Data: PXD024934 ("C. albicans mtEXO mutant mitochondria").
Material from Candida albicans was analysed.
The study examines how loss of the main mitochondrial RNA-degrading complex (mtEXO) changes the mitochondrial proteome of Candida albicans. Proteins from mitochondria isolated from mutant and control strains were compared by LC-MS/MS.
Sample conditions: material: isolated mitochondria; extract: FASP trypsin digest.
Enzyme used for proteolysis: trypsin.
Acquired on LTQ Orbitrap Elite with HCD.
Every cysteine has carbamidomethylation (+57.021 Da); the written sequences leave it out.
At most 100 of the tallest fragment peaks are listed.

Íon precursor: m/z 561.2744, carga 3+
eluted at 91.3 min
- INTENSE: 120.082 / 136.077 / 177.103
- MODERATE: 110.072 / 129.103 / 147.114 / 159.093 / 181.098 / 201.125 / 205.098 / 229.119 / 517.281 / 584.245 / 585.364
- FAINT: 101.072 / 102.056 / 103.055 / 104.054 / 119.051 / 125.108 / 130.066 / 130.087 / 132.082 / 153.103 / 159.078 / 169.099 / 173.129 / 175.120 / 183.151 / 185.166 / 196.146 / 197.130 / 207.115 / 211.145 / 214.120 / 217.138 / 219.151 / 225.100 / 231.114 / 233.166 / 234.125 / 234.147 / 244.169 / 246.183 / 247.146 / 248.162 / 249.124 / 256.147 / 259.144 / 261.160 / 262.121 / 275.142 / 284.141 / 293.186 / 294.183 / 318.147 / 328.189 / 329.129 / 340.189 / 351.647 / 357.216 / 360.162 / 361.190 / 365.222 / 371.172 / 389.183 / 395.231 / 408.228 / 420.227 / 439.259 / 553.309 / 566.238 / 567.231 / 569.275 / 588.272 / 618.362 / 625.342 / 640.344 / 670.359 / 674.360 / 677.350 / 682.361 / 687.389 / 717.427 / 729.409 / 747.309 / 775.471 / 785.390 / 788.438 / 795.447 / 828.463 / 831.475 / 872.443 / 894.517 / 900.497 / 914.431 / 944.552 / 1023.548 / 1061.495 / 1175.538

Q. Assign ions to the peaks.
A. 110.072 Imm-H, 120.082 Imm-F, 129.103 y_1-H2O, 130.087 y_1-NH3, 136.077 Imm-Y, 147.114 y_1, 159.093 Imm-W, 234.147 y_2, 259.144 y_4^2, 371.172 int. PWS, 420.227 y_3, 517.281 y_4, 566.238 b_6-H2O, 584.245 b_6, 670.359 y_6-NH3, 687.389 y_6, 747.309 b_7, 788.438 y_7

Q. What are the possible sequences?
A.
#1 SSHSNAYFTGLPWSK (99%)
Likely interfering peptide: GFGFVNFEDHESAVK (3+, m/z 561.60): 205.098 b_2, 246.183 y_2, 262.121 b_3, 785.390 y_7, 914.431 y_8, 1061.495 y_9, 1175.538 y_10